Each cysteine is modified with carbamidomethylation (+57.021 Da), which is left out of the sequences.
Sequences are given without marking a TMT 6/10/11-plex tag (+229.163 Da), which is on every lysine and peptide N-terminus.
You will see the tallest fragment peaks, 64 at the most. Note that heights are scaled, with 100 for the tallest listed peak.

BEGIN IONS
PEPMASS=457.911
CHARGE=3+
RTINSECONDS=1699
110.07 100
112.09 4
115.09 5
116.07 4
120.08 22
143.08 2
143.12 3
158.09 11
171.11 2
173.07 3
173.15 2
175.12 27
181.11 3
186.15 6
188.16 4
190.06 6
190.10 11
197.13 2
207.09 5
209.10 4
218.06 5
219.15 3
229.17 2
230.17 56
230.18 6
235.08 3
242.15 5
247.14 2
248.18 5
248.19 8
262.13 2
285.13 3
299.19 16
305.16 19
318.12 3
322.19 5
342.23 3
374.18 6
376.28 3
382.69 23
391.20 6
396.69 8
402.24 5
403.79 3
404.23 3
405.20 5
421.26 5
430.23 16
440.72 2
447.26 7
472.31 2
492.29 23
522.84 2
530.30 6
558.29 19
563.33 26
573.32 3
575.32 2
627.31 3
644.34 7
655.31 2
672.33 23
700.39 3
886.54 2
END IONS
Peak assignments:
175.12,y1
322.19,y2
421.26,y3
492.29,y4
563.33,y5
700.39,y6
299.19,b1
430.23,b2
558.29,b3
672.33,b4
405.20,b5++
440.72,b6++
158.09,y1-NH3
305.16,y2-NH3
404.23,y3-NH3
655.31,b4-NH3
396.69,b5-NH3++
402.24,a2
530.30,a3
644.34,a4
115.09,int(AA-CO)
143.08,int(AA)
143.12,int(AV-CO)
171.11,int(AV)
181.11,int(HA-CO)
209.10,int(HA)
219.15,int(VF-CO)
242.15,int(AAV)
247.14,int(VF)
110.07,immonium H
112.09,immonium R-NH3
120.08,immonium F
230.17,cleaved tag
Match: S[Dehydrated]MQNHAAVFR (confidence 0.90)
PTMs: dehydration on S1 | Chemical formula: C57[13C]4H95N18[15N]O15S | Cleavages seen: 9 of 9 | From protein: Succinate dehydrogenase [ubiquinone] flavoprotein subunit, mitochondrial (SDHA, P31040) | Neutral mass: 1370.711 Da

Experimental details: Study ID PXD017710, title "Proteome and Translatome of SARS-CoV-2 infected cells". This sample is of Homo sapiens origin. Conditions of this sample: run type: fraction series; material: cells; fraction: 8. Proteins were digested with trypsin. For these measurements the instrument was Q Exactive HF and fragmentation was done by HCD.